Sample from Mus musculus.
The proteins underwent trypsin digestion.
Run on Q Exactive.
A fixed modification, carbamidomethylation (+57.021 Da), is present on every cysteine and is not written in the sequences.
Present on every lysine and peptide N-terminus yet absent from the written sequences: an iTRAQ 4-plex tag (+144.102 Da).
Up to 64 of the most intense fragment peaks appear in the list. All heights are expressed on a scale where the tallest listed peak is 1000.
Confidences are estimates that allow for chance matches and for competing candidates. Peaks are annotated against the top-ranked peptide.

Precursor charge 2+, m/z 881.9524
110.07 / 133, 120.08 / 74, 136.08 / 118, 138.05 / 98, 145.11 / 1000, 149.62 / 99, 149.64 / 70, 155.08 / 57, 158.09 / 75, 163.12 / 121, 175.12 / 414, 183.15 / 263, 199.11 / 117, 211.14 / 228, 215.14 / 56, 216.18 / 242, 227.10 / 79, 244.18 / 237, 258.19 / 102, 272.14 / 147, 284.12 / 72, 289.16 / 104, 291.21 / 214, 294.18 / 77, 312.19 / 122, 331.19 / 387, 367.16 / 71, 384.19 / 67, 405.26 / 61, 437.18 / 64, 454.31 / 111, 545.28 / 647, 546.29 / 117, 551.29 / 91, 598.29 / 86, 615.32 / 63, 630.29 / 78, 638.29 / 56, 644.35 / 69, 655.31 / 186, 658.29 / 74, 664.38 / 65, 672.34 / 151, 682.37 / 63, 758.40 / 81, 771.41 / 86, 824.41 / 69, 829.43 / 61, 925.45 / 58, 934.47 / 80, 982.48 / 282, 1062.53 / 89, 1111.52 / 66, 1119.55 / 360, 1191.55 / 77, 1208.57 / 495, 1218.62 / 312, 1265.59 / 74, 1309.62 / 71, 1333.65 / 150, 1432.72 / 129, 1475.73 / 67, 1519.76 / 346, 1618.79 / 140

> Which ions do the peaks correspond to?
y1 +R (175.12) | y2 +N (289.16) | y5 +PTQ (615.32) | y6 +G (672.34) | y7 +V (771.41) | y8 +Y (934.47) | y10 +GA (1062.53) | y11 +G (1119.55) | y12 +V (1218.62) | y13 +D (1333.65) | y14 +V (1432.72) | b1 +W (331.19) | b3 +VD (545.28) | b4 +V (644.35) | b6 +GG (758.40) | b7 +A (829.43) | y1-NH3 (158.09) | y2-NH3 (272.14) | y5-NH3 (598.29) | y6-NH3 (655.31) | internal-GPTQ (384.19) | Imm-Y (136.08) | tag ion (145.11)

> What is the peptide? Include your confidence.
#1 WVDVGGAYVGPTQNR (very high)

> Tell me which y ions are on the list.
y1, y2, y5, y6, y7, y8, y10, y11, y12, y13 and y14.

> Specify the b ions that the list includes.
b1, b3, b4, b6 and b7.

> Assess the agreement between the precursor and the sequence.
Error in ppm: -1.0 (calculated m/z 881.9533).

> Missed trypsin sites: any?
No missed cleavages.